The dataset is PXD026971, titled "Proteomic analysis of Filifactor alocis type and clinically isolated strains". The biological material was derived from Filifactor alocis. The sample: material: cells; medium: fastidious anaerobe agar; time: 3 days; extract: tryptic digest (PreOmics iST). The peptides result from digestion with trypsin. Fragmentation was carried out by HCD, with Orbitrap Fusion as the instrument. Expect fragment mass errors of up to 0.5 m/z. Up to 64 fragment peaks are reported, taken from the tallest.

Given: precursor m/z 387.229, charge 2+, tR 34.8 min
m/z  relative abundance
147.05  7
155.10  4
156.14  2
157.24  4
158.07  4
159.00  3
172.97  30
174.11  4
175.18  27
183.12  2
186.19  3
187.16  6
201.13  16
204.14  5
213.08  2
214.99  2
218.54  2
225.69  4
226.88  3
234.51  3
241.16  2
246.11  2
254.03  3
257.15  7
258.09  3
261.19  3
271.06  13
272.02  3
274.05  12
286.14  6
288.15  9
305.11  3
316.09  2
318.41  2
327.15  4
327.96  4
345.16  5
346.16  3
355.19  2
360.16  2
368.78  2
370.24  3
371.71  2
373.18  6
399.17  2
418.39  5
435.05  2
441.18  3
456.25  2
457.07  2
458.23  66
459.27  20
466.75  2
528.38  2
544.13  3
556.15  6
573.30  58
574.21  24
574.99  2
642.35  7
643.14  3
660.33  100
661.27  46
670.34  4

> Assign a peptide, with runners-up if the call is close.
- ISDAVIR (99%)

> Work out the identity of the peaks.
- y1, 175.18
- y4, 458.23
- y5, 573.30
- y6, 660.33
- b2, 201.13
- b3, 316.09
- y1-NH3, 158.07
- y2-NH3, 271.06
- y3-NH3, 370.24
- y6-H2O, 642.35
- b2-H2O, 183.12
- a2, 172.97
- y2 or a3, 288.15
- y4 M+1, 459.27
- y5 M+1, 574.21
- y6 M+1, 661.27

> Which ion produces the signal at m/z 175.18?
That peak, m/z 175.18, is y1: the last residue (R), charge 1+.